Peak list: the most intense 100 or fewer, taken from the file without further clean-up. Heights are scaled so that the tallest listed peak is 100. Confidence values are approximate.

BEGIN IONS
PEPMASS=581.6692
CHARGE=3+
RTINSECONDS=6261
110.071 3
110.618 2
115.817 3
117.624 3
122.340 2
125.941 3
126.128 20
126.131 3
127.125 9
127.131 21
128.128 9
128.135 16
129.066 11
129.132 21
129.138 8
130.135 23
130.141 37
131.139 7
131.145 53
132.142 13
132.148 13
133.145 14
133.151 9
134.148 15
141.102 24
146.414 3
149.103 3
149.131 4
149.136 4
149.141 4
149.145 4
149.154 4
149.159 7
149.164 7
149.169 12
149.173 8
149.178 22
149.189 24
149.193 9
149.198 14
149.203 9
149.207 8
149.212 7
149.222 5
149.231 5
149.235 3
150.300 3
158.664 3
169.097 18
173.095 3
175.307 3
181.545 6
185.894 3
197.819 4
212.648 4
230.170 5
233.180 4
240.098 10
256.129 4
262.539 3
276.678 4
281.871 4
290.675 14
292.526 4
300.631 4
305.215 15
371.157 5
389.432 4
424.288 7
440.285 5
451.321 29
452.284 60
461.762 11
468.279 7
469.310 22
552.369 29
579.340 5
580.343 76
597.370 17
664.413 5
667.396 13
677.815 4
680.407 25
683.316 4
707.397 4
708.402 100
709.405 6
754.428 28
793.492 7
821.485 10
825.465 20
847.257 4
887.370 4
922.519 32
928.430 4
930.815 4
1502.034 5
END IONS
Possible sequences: {"[TMTpro]-FQQIPASDTK[TMTpro]": "99%"}
Modifications: a TMTpro tag on the N-terminus and a TMTpro tag on K10
Molecular formula: C66[13C]14H129N15[15N]4O23
Calculated mass: 1741.9860 Da
Mass error: -0.1 ppm
Bond coverage: 8 of 9
Order taken from the database: none
Ions assigned: 126.128 reporter ion; 126.131 reporter ion; 127.125 reporter ion; 127.131 reporter ion; 128.128 reporter ion; 128.135 reporter ion; 129.132 reporter ion; 129.138 reporter ion; 130.135 reporter ion; 130.141 reporter ion; 131.139 reporter ion; 131.145 reporter ion; 132.142 reporter ion; 132.148 reporter ion; 133.145 reporter ion; 133.151 reporter ion; 134.148 reporter ion; 141.102 int(PA-CO); 169.097 int(PA); 256.129 int(PAS); 305.215 tag ion; 371.157 int(PASD); 424.288 a1; 451.321 y1; 452.284 b1; 461.762 y6²⁺; 552.369 y2; 667.396 y3; 680.407 a3; 708.402 b3; 709.405 b3+i; 754.428 y4; 793.492 a4; 821.485 b4; 825.465 y5; 922.519 y6

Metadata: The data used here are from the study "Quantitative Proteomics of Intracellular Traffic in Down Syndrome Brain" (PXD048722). Organism of origin: Mus musculus. Recorded for this sample: strain: Ts65Dn x B6C3F1 offspring; material: cerebral cortex synaptic fraction; extract: Triton-insoluble synaptic fraction. The digest was prepared with trypsin. Analysis was carried out on Orbitrap Fusion.